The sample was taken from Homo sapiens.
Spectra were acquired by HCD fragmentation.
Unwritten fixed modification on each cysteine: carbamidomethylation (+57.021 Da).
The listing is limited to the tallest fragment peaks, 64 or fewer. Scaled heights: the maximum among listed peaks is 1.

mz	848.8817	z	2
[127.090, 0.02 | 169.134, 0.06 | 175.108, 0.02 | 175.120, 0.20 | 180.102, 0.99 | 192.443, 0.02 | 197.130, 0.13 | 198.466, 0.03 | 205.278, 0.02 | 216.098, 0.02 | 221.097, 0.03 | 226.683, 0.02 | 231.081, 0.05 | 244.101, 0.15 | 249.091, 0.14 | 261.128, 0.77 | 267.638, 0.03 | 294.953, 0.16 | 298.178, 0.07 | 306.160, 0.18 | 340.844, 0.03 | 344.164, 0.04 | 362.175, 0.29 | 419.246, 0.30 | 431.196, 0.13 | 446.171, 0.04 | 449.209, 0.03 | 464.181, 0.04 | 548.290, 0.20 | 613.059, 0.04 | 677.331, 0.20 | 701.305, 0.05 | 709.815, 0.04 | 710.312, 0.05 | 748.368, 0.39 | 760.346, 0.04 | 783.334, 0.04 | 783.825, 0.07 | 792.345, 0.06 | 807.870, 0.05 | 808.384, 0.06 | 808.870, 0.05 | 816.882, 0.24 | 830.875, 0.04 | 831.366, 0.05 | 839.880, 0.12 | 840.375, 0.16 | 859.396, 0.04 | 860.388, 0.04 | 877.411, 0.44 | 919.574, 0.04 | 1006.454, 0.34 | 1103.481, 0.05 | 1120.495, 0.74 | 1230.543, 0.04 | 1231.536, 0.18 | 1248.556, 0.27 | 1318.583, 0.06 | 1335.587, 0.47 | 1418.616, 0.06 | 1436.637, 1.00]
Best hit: IM[Oxidation]TSQNEEAEELMR, probability 0.99
Formula: C67H113N19O28S2; Precursor mass error: +2.6 ppm; Intensity explained: 79%; Backbone bonds with an ion: 13 of 13; Precursor neutral mass: 1695.749 Da
Ions assigned:
175.12	y1
306.16	y2
419.25	y3
548.29	y4
677.33	y5
748.37	y6
877.41	y7
1006.45	y8
1120.50	y9
1248.56	y10
1335.59	y11
1436.64	y12
792.35	y13++
261.13	b2
362.18	b3
449.21	b4
859.40	y7-H2O
860.39	y7-NH3
1103.48	y9-NH3
1230.54	y10-H2O
1231.54	y10-NH3
1418.62	y12-H2O
709.82	y12-H2O++
710.31	y12-NH3++
760.35	y13-CH4SO++
783.33	y13-H2O++
783.83	y13-NH3++
197.13	b2-CH4SO
298.18	b3-CH4SO
344.16	b3-H2O
431.20	b4-H2O
816.88	p-CH4SO++
839.88	p-H2O++
840.38	p-NH3++
216.10	internal SQ
221.10	internal M[Oxidation]T-CO
231.08	internal M[Oxidation]T-H2O
249.09	internal M[Oxidation]T
464.18	internal M[Oxidation]TSQ